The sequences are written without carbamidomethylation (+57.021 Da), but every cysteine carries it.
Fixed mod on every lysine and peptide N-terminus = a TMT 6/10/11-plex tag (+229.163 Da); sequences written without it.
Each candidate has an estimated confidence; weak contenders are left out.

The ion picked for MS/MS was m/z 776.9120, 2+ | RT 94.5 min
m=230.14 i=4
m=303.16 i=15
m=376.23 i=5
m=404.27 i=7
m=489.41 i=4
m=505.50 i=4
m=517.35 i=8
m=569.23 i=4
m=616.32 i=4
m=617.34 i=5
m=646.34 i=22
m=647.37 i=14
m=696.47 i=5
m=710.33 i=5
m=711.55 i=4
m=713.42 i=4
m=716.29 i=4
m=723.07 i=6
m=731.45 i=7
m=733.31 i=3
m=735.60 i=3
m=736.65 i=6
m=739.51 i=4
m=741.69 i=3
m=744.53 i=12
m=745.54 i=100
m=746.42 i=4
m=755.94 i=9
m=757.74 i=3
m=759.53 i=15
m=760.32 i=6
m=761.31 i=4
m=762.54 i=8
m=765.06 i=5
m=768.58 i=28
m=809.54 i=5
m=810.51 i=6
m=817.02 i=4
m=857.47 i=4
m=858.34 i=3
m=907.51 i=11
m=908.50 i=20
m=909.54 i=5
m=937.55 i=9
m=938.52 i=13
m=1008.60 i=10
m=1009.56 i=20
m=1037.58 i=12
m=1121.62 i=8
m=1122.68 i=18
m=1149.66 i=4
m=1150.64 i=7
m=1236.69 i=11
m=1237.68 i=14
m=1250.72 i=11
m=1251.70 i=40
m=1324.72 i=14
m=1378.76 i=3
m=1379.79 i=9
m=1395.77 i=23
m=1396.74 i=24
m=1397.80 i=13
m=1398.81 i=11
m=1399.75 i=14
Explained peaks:
* 303.16 = y2
* 616.32 = y5
* 744.53 = y6
* 907.51 = y7
* 1149.66 = y9
* 1236.69 = y10
* 404.27 = b2
* 517.35 = b3
* 646.34 = b4
* 809.54 = b5
* 937.55 = b6
* 1008.60 = b7
* 1121.62 = b8
* 1250.72 = b9
* 1378.76 = b10
* 376.23 = a2
* 489.41 = a3
Best candidate: SSLEYQALEQR, probability 99%
Modified residues: only the fixed ones
Calculated mass: 1551.8096 Da
Error: -0.1 ppm
Intensity explained: 21%
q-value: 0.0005
From protein: Interphotoreceptor matrix proteoglycan 1 (Impg1, Q8R1W8)
Residues: 598-608
Neutral mass: 1551.809 Da
Order not shown by the fragments: none

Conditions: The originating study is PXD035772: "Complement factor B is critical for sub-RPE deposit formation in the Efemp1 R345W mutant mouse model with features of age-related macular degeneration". This sample is of Mus musculus origin. The protease here was trypsin. Mass spectrometer Orbitrap Fusion Lumos, fragmentation CID. The fragment scans are low resolution (about ±0.5 m/z).